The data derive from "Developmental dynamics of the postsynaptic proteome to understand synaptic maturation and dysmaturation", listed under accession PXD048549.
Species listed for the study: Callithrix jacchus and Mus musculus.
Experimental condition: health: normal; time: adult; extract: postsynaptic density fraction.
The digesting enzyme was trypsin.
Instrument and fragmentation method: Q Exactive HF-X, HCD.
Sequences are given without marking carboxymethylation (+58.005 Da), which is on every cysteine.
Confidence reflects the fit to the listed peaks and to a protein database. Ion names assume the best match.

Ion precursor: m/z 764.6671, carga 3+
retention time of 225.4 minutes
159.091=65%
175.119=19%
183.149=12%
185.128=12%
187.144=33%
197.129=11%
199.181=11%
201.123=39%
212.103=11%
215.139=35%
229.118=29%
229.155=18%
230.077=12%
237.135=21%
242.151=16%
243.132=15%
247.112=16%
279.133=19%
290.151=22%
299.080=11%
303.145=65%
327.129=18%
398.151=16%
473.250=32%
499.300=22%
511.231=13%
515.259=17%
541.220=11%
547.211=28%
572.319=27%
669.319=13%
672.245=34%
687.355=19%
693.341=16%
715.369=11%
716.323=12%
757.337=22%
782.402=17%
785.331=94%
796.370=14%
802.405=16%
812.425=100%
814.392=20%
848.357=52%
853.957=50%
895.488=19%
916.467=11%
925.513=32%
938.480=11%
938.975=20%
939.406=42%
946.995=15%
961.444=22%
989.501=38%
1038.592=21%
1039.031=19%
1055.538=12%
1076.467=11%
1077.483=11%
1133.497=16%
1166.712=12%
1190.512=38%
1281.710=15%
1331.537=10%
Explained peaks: {"y2 +HF": 303.145, "y4 +GL": 473.250, "y5 +V": 572.319, "y7 +CD": 848.357, "y8 +L": 961.444, "y9 +D": 1076.467, "y10 +G": 1133.497, "y11 +G": 1190.512, "b2 +VH": 237.135, "b3 +C": 398.151, "b4 +L": 511.231, "b5 +C": 672.245, "b6 +L": 785.331, "b8 +PG": 939.406, "b12": 1331.537, "b4-H2O++": 247.112, "a6": 757.337, "GGD internal": 230.077, "PGYGGD internal": 547.211}
Proposed peptide: VHCLCLPGYGGDLCDVGLHF
P(correct): 0.99
Modifications: only the fixed ones | Chemical formula: C100H146N24O32S3 | Precursor mass error: +4.3 ppm | Intensity explained: 37% | Cleavages seen: 14 of 19 | Protein match: Brevican core protein (BCAN, U3DP31) | Position in protein: 665-684 | Species: Callithrix jacchus | Order taken from the database: V1-H2, P7-G8, C14-D15, G17-L18, H19-F20